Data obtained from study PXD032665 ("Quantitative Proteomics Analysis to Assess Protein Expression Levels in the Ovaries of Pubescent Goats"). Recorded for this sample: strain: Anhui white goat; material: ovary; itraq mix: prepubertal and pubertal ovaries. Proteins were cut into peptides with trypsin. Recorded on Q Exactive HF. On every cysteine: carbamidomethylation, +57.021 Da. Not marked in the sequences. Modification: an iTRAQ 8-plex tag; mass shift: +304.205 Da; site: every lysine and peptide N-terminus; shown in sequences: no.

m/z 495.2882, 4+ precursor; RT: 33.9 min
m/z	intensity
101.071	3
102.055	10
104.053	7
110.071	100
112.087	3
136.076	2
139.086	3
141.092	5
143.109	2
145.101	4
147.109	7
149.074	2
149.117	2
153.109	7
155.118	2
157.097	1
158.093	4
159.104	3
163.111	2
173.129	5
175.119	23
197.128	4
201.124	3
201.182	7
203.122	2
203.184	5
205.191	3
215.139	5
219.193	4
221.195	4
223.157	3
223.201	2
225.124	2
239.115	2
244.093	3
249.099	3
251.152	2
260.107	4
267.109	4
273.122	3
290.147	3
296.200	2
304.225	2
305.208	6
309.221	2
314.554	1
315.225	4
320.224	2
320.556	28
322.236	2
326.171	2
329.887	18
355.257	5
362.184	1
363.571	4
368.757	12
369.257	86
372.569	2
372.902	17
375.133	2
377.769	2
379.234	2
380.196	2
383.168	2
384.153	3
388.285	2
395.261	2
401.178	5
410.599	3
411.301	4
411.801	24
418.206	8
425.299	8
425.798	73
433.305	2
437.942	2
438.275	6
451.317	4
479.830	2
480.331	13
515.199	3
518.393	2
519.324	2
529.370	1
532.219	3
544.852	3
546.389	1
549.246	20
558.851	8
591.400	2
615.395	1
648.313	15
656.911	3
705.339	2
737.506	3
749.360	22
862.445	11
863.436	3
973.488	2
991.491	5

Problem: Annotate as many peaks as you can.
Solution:
y1	175.12
y2	290.15
y3	418.21
y4	549.25
y5	648.31
y6	749.36
y7	862.45
y8	991.49
b1	737.51
b1++	369.26
b2++	425.80
b3+++	329.89
b4++	558.85
b4+++	372.90
b5++	615.40
b5+++	410.60
y1-NH3	158.09
y2-NH3	273.12
y3-NH3	401.18
y4-NH3	532.22
y8-H2O	973.49
b6-H2O++	656.91
internal TV-CO	173.13
internal LT-H2O	197.13
internal TV	201.12
internal LT	215.14
internal LH-CO	223.16
internal HE-CO	239.12
internal QD	244.09
internal HE-H2O	249.10
internal LH	251.15
internal MQ	260.11
internal HE	267.11
internal LHE-H2O	362.18
internal MQD	375.13
internal LHE	380.20
imm(Q)	101.07
imm(E)	102.06
imm(M)	104.05
imm(H)	110.07
imm(R-NH3)	112.09

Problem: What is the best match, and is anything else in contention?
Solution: KLHELTVMQDR, confident, 99%

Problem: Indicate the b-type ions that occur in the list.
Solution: b1, b2, b3, b4 and b5.

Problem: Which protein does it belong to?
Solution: Kinesin heavy chain (A0A8C2S8G0), residues 752 to 762; number of other genes with the same peptide: 5.

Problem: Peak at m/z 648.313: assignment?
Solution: Ion: y5. m/z: 648.313. Corresponds to the last 5 residues (VMQDR), charge 1+.